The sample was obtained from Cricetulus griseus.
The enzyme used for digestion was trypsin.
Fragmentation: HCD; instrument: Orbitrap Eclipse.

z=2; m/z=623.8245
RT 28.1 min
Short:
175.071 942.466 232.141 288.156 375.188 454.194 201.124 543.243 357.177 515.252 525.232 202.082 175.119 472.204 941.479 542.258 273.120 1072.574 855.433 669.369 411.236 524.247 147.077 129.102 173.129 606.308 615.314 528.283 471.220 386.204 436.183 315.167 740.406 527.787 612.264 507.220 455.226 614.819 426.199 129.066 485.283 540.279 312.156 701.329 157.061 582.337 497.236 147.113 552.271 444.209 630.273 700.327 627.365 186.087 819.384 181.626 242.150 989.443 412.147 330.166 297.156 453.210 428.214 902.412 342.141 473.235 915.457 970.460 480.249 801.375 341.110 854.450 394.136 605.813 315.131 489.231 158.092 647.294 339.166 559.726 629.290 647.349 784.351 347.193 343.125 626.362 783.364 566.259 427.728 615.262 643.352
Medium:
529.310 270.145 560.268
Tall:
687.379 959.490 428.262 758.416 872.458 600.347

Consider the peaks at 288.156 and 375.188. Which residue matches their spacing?
Spacing 87.032 -> serine (S), residue mass 87.032.

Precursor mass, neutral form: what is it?
The calculation (m/z − 1.00728) × 2 returns 1245.634 Da.

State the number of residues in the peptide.
Its length is 13 residues.

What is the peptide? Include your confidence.
* SSLSNASATPVGR (99%)

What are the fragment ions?
* 687.379 = y7
* 959.490 = y10
* 428.262 = y4
* 758.416 = y8
* 872.458 = y9
* 600.347 = y6
* 529.310 = y5
* 270.145 = b3-H2O
* 560.268 = b6
* 175.071 = b2
* 942.466 = y10-NH3
* 232.141 = y2
* 288.156 = b3
* 375.188 = b4
* 201.124 = internal-SL
* 543.243 = b6-NH3
* 357.177 = b4-H2O
* 202.082 = internal-SN
* 175.119 = y1
* 472.204 = b5-NH3
* 941.479 = y10-H2O
* 542.258 = b6-H2O
* 273.120 = internal-SNA
* 1072.574 = y11
* 855.433 = y9-NH3
* 669.369 = y7-H2O
* 411.236 = y4-NH3
* 147.077 = a2
* 173.129 = internal-SL-CO
* 615.314 = p-NH3^2
* 528.283 = y11-NH3^2
* 471.220 = b5-H2O
* 386.204 = internal-LSNA
* 315.167 = internal-LSN
* 740.406 = y8-H2O
* 527.787 = y11-H2O^2
* 614.819 = p-H2O^2
* 157.061 = b2-H2O
* 582.337 = y6-H2O
* 630.273 = b7-NH3
* 700.327 = b8-H2O
* 186.087 = internal-NA
* 819.384 = b9
* 297.156 = internal-LSN-H2O
* 480.249 = y10^2
* 801.375 = b9-H2O
* 854.450 = y9-H2O
* 489.231 = b5
* 158.092 = y1-NH3
* 647.294 = b7
* 629.290 = b7-H2O
* 347.193 = a4
* 427.728 = y9-H2O^2

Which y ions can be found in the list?
y1, y2, y4, y5, y6, y7, y8, y9, y10 and y11.

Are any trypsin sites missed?
None.